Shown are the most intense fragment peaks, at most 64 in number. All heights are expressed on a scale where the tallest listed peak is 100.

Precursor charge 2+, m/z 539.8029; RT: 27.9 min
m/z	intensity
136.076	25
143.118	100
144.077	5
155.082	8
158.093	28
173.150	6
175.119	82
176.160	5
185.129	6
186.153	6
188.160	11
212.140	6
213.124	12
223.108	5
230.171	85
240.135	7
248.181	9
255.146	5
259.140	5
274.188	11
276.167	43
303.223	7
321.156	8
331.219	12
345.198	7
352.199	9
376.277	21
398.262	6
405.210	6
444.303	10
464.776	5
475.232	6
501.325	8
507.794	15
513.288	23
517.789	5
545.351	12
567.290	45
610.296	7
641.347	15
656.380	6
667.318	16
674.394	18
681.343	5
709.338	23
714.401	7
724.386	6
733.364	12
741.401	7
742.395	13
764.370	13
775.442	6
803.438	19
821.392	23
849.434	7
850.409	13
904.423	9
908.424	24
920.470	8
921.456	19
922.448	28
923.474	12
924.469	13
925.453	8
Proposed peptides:
1) (tmt)-TLTEETR [confident]
Molecular formula: C42[13C]4H80N11[15N]O17 | Monoisotopic mass: 1077.5869 Da | Mass error: +4.0 ppm | From protein: ATPase family AAA domain-containing protein 3A (Atad3a, Q925I1) | Species: Mus musculus | Precursor neutral mass: 1077.591 Da | Order not shown by the fragments: none
Marked peaks:
136.076	25	?
143.118	100	?
144.077	5	?
155.082	8	?
158.093	28	y1-NH3
173.150	6	?
175.119	82	y1
176.160	5	?
185.129	6	?
186.153	6	?
188.160	11	?
212.140	6	?
213.124	12	?
223.108	5	?
230.171	85	intact tag
240.135	7	?
248.181	9	?
255.146	5	?
259.140	5	y2-NH3
274.188	11	?
276.167	43	y2
303.223	7	a1
321.156	8	?
331.219	12	b1
345.198	7	?
352.199	9	?
376.277	21	?
398.262	6	?
405.210	6	y3
444.303	10	b2
464.776	5	?
475.232	6	?
501.325	8	?
507.794	15	?
513.288	23	?
517.789	5	?
545.351	12	b3
567.290	45	?
610.296	7	?
641.347	15	?
656.380	6	b4-H2O
667.318	16	?
674.394	18	b4
681.343	5	?
709.338	23	?
714.401	7	?
724.386	6	?
733.364	12	?
741.401	7	?
742.395	13	?
764.370	13	?
775.442	6	a5
803.438	19	b5
821.392	23	?
849.434	7	?
850.409	13	?
904.423	9	?
908.424	24	?
920.470	8	?
921.456	19	?
922.448	28	?
923.474	12	?
924.469	13	?
925.453	8	?

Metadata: The material is from Mus musculus. Sample details: material: spinal cord, Triton X-100 insoluble fraction; extract: 0.5% Triton X-100 insoluble fraction. Digested with trypsin. Note that the instrument was Orbitrap Fusion Lumos.